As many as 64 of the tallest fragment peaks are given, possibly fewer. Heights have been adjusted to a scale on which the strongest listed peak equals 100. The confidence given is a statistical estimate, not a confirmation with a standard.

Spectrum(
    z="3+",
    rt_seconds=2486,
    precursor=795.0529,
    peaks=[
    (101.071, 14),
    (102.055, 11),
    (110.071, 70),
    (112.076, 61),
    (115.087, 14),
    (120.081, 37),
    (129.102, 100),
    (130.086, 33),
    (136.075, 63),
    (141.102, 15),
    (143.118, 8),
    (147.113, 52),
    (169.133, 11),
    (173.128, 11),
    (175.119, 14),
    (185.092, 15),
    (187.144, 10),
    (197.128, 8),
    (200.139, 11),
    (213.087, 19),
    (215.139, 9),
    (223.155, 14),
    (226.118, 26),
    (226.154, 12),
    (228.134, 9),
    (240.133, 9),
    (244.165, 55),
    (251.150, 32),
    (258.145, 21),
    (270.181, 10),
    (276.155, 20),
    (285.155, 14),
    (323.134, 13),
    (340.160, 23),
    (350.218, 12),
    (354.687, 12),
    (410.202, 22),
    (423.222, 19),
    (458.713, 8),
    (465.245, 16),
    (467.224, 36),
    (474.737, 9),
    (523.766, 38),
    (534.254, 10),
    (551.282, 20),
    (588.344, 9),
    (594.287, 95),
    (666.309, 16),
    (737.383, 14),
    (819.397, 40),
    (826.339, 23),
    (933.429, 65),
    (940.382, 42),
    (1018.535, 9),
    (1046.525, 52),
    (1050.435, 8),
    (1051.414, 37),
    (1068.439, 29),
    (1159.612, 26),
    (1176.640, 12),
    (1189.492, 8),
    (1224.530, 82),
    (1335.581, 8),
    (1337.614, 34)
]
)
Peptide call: HLVDEPQNLIK[Formyl]QNC[Carbamidomethyl]DQFEK
Confidence: 90%
Modifications: formylation on K11 and carbamidomethylation on C14
Formula: C102H159N29O35S
Calculated monoisotopic mass: 2382.1274 Da
Error: +4.0 ppm
Backbone bonds with an ion: 16 of 18
Protein: Albumin (ALB, P02769)
Species: Bos taurus
Observed mass: 2382.137 Da
Peak annotations: immonium Q at 101.071, immonium E at 102.055, immonium H at 110.071, immonium F at 120.081, y1-H2O at 129.102, y1-NH3 at 130.086, y1 at 147.113, int. NL-CO at 200.139, a2 at 223.155, int. PQ at 226.118, int. NL at 228.134, b2 at 251.150, y2-H2O at 258.145, int. IK[Formyl] at 270.181, y2 at 276.155, int. K[Formyl]Q at 285.155, int. PQN at 340.160, b3 at 350.218, b7^2 at 410.202, y3 at 423.222, b8-NH3^2 at 458.713, b4 at 465.245, b8^2 at 467.224, b9^2 at 523.766, y4-NH3 at 534.254, y4 at 551.282, b5 at 594.287, y5 at 666.309, b7 at 819.397, y6 at 826.339, y7 at 940.382, a9 at 1018.535, b9 at 1046.525, y8-H2O at 1050.435, y8-NH3 at 1051.414, y8 at 1068.439, b10 at 1159.612, y9 at 1224.530, y10 at 1337.614

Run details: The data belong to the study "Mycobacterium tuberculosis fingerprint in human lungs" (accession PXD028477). Species listed for the study: Homo sapiens and Mycobacterium tuberculosis H37Rv. Sample details: material: exhaled breath condensate; extract: total protein, trypsin digest. The digesting enzyme was trypsin. Acquired on Q Exactive HF-X.